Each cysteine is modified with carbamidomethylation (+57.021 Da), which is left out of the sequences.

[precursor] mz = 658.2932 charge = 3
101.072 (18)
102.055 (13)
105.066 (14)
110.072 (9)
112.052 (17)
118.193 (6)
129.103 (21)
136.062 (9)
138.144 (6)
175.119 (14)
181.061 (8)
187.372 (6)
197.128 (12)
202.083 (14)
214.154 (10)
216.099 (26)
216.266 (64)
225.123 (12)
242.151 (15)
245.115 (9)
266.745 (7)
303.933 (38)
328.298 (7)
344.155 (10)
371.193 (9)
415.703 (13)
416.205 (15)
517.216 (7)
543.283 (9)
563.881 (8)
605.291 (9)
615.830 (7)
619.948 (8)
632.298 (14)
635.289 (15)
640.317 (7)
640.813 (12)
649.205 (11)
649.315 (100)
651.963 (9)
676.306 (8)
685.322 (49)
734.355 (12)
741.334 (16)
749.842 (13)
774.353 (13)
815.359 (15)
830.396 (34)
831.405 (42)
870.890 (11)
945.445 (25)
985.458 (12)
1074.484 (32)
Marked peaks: 685.32 y13 2+; 216.10 b2; 101.07 immonium Q; 741.33 y14-NH3 2+; 635.29 y5; 815.36 y15 2+; 175.12 y1; 749.84 y14 2+; 102.06 immonium E; 985.46 y9; 734.36 y6; 870.89 y16-NH3 2+; 344.16 b3; 110.07 immonium H; 676.31 y13-H2O 2+
Interpretation: SQQMEPSAEGGHVCTAQR
Confidence in the match: fairly high, 90%
Mods: only the fixed ones | Precursor error: +2.6 ppm | Intensity explained: 27% | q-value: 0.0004 | Source protein: TNFAIP3-interacting protein 2 (Tnip2, Q99JG7) | Residues: 382-399 | Protein's organism: Mus musculus | Neutral mass: 1971.858 Da | Stretches of unproven order: S1-Q2, P6-E9, G10-H12, C14-Q17

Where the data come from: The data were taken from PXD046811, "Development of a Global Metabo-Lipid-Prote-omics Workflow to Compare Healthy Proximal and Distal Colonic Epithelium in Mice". Species sampled: Mus musculus. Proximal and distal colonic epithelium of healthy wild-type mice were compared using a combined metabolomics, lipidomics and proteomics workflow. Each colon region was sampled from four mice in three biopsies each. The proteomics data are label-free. The sample: genotype: wild type; health: healthy. Digestion: trypsin. Acquired on Q Exactive HF-X with HCD.